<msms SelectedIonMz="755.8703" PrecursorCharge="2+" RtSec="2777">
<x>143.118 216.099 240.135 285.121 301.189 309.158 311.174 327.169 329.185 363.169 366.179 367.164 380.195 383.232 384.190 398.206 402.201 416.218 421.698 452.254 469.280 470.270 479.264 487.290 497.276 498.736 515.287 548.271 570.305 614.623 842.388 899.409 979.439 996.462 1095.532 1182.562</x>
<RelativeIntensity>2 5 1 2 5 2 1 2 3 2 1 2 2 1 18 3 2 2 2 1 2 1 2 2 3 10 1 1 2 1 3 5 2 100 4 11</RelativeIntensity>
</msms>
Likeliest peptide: unidentified
Observed mass: 1509.726 Da

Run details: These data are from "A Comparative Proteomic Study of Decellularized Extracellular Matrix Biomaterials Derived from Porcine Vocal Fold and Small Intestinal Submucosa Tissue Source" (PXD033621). The specimen is from Sus scrofa. Conditions of this sample: material: vocal fold; treatment: decellularized. Cleavage enzyme: trypsin. The instrument used was Orbitrap Fusion.